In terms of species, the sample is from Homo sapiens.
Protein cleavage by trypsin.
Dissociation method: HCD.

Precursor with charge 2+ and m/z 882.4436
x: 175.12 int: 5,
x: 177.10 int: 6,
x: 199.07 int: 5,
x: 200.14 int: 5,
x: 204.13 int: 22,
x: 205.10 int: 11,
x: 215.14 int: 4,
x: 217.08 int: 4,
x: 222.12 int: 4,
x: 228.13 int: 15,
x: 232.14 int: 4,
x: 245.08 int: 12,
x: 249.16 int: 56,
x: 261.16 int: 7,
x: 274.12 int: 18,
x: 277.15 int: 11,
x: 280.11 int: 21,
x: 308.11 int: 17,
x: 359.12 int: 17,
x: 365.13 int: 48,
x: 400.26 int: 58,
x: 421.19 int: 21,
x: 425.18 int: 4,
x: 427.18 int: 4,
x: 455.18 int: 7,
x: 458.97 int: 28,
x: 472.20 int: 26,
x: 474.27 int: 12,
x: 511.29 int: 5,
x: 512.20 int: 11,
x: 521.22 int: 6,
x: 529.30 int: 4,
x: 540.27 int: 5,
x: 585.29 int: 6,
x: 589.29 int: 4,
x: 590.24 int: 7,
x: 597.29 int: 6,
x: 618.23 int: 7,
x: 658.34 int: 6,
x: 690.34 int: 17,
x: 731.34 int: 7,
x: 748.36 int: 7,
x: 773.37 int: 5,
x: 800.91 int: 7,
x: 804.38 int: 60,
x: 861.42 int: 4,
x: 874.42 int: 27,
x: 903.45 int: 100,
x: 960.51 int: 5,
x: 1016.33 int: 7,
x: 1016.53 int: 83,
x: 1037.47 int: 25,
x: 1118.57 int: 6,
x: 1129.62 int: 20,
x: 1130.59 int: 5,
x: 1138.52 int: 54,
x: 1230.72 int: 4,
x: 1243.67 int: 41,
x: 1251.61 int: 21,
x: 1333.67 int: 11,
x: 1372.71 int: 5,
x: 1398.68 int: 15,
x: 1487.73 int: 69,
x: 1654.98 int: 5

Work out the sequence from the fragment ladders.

Neutral mass 1762.873 Da (precursor m/z 882.4436, 2+).

y ladder, starting at 19.018 for water plus a proton, read from the C-terminus:
y1 175.12: +156.10 = R
y2 232.14: +57.02 = G
y4 474.27: +242.13 = perhaps E + L/I, or K + N (order unknown)
y5 589.29: +115.02 = D
y6 690.34: +101.05 = T
y7 804.38: +114.04 = N
y8 903.45: +99.07 = V
y9 1016.53: +113.08 = L/I
y10 1129.62: +113.09 = L/I
y11 1243.67: +114.05 = N
y12 1372.71: +129.04 = E
y13 1487.73: +115.02 = a mass that would fit D
Spacing between the final y ion and MH+: 276.15 = perhaps L/I + Y (order unknown)

b ions in order from the N-terminus, measured from a proton (1.007):
b2 277.15: +276.14 = perhaps L/I + Y (order unknown)
b4 521.22: +244.07 = perhaps D + E, or M(+15.99) + P (order unknown)
b6 748.36: +227.14 = perhaps A + R, or L/I + N, or Q + V (order unknown)
b8 960.51: +212.15 = perhaps L/I + V (order unknown)

Reading, N- to C-terminus: <276.14><115.02>ENLLVNTD<242.13>GR (unresolved stretches are given as masses). Read L as L or I.

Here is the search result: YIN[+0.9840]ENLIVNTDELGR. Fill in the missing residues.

276.14 Da is YI, whose residues add up to 276.147.
115.02 Da is N[+0.9840], whose residues add up to 115.027.
242.13 Da is EL, whose residues add up to 242.127.
Calculated mass 1762.874 Da; observed 1762.873 Da.

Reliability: 0.99
Ions assigned:
mz,ion
903.45,y8
1016.53,y9
1487.73,y13
804.38,y7
249.16,a2
1243.67,y11
472.20,IN[+0.9840]EN internal
1129.62,y10
359.12,N[+0.9840]EN internal
690.34,y6
228.13,NL internal
474.27,y4
245.08,N[+0.9840]E internal
277.15,b2
800.91,y14(2+)
748.36,b6
618.23,b5-17
521.22,b4
1372.71,y12
175.12,y1
199.07,TD-18 internal
960.51,b8
200.14,NL-28 internal
589.29,y5
217.08,TD internal
232.14,y2
861.42,b7